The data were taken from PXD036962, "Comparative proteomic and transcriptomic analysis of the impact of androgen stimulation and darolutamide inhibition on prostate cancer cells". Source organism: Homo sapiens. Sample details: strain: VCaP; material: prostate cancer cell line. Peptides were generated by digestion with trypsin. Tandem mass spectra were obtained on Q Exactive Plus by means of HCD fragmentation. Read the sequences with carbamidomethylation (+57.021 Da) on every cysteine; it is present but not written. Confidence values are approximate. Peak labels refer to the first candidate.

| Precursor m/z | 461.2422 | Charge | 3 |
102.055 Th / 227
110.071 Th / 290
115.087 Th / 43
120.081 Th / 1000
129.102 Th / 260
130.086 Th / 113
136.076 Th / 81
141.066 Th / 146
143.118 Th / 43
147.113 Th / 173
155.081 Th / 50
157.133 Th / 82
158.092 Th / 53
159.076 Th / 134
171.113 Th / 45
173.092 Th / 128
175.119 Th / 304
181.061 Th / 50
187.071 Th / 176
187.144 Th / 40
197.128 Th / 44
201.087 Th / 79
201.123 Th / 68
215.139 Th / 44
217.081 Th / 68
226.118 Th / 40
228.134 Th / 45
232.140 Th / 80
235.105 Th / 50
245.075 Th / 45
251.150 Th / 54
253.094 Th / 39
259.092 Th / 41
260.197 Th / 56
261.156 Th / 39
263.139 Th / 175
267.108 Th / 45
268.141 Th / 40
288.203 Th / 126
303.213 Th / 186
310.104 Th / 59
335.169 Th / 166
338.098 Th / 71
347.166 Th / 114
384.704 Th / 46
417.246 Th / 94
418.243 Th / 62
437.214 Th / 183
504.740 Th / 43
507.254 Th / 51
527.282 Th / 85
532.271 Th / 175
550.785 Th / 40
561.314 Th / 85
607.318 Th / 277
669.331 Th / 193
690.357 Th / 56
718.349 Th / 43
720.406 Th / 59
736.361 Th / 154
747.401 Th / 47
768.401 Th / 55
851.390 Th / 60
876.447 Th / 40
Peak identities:
mz,ion
175.119,y1+ +R
303.213,y2+ +K
418.243,y3+ +D
747.401,y6+ +SEI
876.447,y7+ +E
507.254,y8++ +H
851.390,b7+
158.092,y1-NH3+
228.134,a2+
102.055,immonium E
110.071,immonium H
Proposed peptide: [+27.9949]-NILHESEIDKR, toss-up
Observed mass: 1380.705 Da